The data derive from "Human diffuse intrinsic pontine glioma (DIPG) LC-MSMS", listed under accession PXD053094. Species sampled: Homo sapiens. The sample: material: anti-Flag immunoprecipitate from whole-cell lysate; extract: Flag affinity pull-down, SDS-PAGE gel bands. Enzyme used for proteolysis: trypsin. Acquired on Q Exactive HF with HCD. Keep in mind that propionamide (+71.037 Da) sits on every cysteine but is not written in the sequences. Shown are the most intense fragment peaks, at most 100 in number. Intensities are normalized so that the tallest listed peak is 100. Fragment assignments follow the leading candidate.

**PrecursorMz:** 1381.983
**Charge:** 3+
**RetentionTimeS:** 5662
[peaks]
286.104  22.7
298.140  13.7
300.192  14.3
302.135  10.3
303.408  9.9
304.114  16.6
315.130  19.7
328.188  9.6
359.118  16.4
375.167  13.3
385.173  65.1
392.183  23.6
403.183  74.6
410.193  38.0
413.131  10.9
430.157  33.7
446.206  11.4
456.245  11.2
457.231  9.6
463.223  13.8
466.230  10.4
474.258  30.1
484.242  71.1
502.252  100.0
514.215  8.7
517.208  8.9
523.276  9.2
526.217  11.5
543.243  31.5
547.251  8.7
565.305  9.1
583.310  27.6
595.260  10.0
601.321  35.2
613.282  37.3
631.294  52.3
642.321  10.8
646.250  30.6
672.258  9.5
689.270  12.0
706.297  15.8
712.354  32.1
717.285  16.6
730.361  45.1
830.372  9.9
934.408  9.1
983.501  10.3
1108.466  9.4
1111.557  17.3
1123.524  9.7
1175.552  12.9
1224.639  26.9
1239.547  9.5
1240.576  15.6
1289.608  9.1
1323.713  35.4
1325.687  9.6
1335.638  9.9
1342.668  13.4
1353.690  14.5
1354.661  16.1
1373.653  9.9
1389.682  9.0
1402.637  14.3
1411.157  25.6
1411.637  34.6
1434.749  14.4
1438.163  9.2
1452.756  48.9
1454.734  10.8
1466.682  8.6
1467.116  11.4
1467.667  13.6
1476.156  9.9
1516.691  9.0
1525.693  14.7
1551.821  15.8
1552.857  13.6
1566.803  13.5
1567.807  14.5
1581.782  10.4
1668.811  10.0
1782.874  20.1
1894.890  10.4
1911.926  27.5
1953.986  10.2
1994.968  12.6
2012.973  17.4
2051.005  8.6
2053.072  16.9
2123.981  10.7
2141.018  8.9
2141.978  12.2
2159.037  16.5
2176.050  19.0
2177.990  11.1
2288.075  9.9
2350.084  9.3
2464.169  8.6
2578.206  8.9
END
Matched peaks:
- y3 +YDI, 410.19
- y4 +L, 523.28
- y10, 1239.55
- y11 +Y, 1402.64
- b3 +VSD, 302.14
- b4 +T, 403.18
- b5 +V, 502.25
- b6 +V, 601.32
- b7 +E, 730.36
- b11, 1175.55
- b13 +TL, 1389.68
- b18, 1953.99
- b19 +V, 2053.07
- y3-H2O, 392.18
- y8-H2O, 934.41
- b4-H2O, 385.17
- b5-H2O, 484.24
- b6-H2O, 583.31
- b7-H2O, 712.35
- a5, 474.26
- SDT-H2O internal, 286.10
- TVV internal, 300.19
- SDT internal, 304.11
- NEA internal, 315.13
- VVE internal, 328.19
- DNE internal, 359.12
- PYN internal, 375.17
- DNEA internal, 430.16
- PYNA internal, 446.21
- LVEN internal, 456.25
- ALYD internal, 463.22
- CIDN internal, 517.21
- PYNAT internal, 547.25
Candidate sequences:
1. VSDTVVEPYNATLSVHQLVENTDETYCIDNEALYDI (90%)
Mods: only the fixed ones; Bond coverage: 13 of 35; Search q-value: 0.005